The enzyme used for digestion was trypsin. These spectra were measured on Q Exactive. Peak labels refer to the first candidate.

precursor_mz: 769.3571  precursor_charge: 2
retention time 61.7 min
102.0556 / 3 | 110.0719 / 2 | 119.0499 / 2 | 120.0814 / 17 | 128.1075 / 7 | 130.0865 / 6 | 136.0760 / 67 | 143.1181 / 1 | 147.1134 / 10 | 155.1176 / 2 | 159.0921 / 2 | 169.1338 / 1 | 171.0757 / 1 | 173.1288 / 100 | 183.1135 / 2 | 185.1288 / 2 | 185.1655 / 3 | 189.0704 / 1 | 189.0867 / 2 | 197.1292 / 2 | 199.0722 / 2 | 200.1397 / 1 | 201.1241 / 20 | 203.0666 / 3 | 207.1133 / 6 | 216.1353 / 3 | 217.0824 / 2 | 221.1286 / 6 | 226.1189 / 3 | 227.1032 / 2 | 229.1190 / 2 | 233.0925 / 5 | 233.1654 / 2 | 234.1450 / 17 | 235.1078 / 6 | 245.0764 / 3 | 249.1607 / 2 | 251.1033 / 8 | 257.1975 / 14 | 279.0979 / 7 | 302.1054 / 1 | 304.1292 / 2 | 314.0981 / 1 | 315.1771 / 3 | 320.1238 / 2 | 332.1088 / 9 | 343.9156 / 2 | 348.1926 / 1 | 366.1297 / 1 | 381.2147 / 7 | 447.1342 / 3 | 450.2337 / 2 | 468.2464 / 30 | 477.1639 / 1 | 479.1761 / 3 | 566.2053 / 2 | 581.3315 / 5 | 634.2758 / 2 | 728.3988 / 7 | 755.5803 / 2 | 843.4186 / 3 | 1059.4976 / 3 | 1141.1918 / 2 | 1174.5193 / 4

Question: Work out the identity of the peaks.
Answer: 173.1288 is a2, 136.0760 is immonium Y, 468.2464 is y4, 201.1241 is b2, 120.0814 is immonium F, 234.1450 is y2, 147.1134 is y1, 332.1088 is int. DSE, 251.1033 is int. YD-CO, 728.3988 is y6, 279.0979 is int. YD, 381.2147 is y3, 130.0865 is y1-NH3, 207.1133 is int. SF-CO, 235.1078 is int. SF, 581.3315 is y5, 1174.5193 is y10, 447.1342 is int. DSED, 479.1761 is int. SEDF, 1059.4976 is y9, 216.1353 is y2-H2O, 203.0666 is int. DS, 102.0556 is immonium E, 245.0764 is int. ED, 843.4186 is y7, 450.2337 is y4-H2O, 189.0867 is int. SE-CO, 183.1135 is b2-H2O, 199.0722 is int. SE-H2O, 217.0824 is int. SE, 348.1926 is int. FIS, 366.1297 is int. YDS, 314.0981 is int. DSE-H2O

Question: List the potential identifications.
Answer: SIYDSEDFISFSK - very high

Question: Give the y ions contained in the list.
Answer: y1, y2, y3, y4, y5, y6, y7, y9 and y10.